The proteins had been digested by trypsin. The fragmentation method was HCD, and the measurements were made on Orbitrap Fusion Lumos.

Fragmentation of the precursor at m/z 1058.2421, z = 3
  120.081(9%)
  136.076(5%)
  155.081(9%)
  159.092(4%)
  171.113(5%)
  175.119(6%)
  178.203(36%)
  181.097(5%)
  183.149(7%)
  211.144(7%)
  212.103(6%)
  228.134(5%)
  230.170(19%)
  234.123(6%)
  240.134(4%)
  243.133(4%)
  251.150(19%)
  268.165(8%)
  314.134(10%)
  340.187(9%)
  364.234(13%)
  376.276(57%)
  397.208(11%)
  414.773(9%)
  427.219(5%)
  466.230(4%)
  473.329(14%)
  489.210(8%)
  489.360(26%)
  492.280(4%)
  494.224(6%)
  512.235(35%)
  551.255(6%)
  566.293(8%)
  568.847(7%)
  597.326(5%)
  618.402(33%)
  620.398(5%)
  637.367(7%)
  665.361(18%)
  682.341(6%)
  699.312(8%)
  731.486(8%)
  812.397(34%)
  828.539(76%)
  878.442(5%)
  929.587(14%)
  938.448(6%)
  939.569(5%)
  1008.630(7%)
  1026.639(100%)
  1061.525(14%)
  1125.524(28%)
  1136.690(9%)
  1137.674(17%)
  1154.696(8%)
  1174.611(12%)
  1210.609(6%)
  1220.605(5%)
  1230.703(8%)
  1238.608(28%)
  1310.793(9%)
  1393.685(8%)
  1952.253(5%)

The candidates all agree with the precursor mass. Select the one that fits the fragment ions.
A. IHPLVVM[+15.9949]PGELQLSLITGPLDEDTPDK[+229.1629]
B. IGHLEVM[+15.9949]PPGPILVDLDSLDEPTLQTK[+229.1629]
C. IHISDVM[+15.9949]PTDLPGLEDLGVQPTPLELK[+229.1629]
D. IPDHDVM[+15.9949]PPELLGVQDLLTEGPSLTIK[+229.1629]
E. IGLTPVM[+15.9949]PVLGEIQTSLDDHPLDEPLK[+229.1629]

It's C: IHISDVM[+15.9949]PTDLPGLEDLGVQPTPLELK[+229.1629].

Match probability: 99%
Labelled peaks: 155.081 internal-PG | 171.113 internal-GL | 183.149 internal-LP-CO | 211.144 internal-LP | 228.134 internal-VQ | 230.170 cleaved tag | 243.133 internal-LE | 251.150 b2 | 268.165 internal-LPG | 314.134 internal-PTD | 340.187 internal-PLE | 364.234 b3 | 376.276 y1 | 397.208 internal-PGLE | 414.773 y5 2+ | 427.219 internal-PTDL | 489.360 y2 | 512.235 internal-PGLED | 566.293 b5 | 568.847 y8-H2O 2+ | 618.402 y3 | 637.367 a6 | 665.361 b6 | 731.486 y4 | 812.397 b7 | 828.539 y5 | 929.587 y6 | 1008.630 y7-H2O | 1026.639 y7 | 1061.525 b10-CH4SO | 1125.524 b10 | 1136.690 y8-H2O | 1137.674 y8-NH3 | 1154.696 y8 | 1174.611 b11-CH4SO | 1210.609 a11 | 1220.605 b11-H2O | 1238.608 b11 | 1310.793 y10